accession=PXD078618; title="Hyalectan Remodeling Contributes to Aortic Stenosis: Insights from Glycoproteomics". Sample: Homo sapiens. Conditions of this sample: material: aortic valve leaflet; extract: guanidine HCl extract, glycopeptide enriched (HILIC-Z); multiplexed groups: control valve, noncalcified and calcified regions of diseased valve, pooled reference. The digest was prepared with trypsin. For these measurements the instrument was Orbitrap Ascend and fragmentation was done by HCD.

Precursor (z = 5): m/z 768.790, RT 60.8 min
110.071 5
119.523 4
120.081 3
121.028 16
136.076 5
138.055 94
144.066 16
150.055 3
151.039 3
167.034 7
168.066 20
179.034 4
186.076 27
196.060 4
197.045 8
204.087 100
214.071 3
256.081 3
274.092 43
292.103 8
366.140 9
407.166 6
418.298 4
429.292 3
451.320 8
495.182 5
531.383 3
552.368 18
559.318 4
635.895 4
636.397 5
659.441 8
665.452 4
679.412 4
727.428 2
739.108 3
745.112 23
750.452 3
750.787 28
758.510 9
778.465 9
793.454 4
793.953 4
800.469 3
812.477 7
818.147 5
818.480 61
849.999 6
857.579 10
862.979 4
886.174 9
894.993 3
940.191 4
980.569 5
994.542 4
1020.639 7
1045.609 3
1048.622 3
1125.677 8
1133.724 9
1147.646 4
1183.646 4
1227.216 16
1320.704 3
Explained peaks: oxonium HexNAc at 204.087, oxonium HexNAc fragment at 138.055, Y1^3+ at 818.480, oxonium NeuAc-H2O at 274.092, Y0^3+ at 750.787, oxonium HexNAc-H2O at 186.076, oxonium HexNAc-2H2O at 168.066, y2 at 552.368, oxonium HexNAc fragment at 144.066, Y1^2+ at 1227.216, b5 at 857.579, Y2^3+ at 886.174, oxonium HexHexNAc at 366.140, b4 at 758.510, b7 at 1133.724, oxonium NeuAc at 292.103, Y0^2+ at 1125.677, b3 at 659.441, y1 at 451.320, b6 at 1020.639, b12^2+ at 849.999, imm(H) at 110.071, imm(Y) at 136.076, y6 at 980.569, b8^2+ M+1 at 636.397, b9^2+ at 679.412, b8^2+ at 635.895, y7^2+ at 559.318, y3 at 665.452, Y3^3+ at 940.191, b11^2+ M+1 at 793.953, b1 at 418.298, b11^2+ at 793.454, b2 at 531.383, b10-H2O^2+ at 727.428
Proposed sequence: (tmtpro)-LLQVVYLHSNN(HexNAc4Hex3NeuAc1)ITK(tmtpro)
How sure: high, 90%
Molecular formula: C152[13C]14H273N27[15N]4O70
Intensity explained: 79%
Bonds covered: 12 of 13
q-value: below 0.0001
Source protein: Biglycan (BGN, P21810)
Species: Homo sapiens
Order taken from the database: none